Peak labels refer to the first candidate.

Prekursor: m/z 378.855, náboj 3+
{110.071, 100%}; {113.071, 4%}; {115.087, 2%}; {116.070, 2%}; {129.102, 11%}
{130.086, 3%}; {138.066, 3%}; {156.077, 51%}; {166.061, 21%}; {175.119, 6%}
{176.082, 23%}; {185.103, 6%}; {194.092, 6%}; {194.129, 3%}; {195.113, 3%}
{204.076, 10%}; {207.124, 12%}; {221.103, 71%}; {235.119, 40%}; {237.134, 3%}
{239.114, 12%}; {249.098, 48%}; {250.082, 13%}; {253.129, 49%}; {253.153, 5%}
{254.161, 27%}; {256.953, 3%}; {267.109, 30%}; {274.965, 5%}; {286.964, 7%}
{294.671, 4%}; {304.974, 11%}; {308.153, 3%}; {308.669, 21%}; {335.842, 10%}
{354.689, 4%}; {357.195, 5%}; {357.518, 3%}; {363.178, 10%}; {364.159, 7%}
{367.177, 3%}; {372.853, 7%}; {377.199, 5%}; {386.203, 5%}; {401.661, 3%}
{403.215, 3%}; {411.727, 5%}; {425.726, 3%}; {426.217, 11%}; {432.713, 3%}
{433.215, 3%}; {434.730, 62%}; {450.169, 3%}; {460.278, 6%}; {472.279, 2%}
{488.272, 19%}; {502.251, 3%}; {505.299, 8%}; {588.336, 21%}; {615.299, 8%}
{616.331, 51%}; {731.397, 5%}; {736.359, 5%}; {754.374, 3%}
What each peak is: 110.07 [imm(H)], 434.73 [y7++], 616.33 [internal-PRPHQ], 156.08 [y1], 253.13 [y2], 249.10 [b2-H2O], 235.12 [y2-H2O], 267.11 [b2], 254.16 [internal-PR], 488.27 [internal-HPRP], 239.11 [a2], 426.22 [y7-NH3++], 335.84 [y8+++], 363.18 [y3-H2O], 615.30 [y5], 364.16 [b3], 372.85 [precursor-H2O+++], 386.20 [y6++], 736.36 [b6-H2O], 138.07 [y1-H2O], 754.37 [b6], 432.71 [b7-H2O++], 308.15 [y5++], 502.25 [b4-H2O]
Sequence: EHPRPHQPH (99%)
Calculated monoisotopic mass: 1133.5479 Da | Share of listed intensity explained: 63% | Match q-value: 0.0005 | Peptide ends: one end was not made by the enzyme

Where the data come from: The sample: organism: Glycine max; material: soybean protein isolate; extract: alkaline extraction, acid precipitation, soluble at pH 7.2, ultrafiltration 3 kDa. Peptides were produced with trypsin as the protease. Acquired on Orbitrap Exploris 480 with HCD.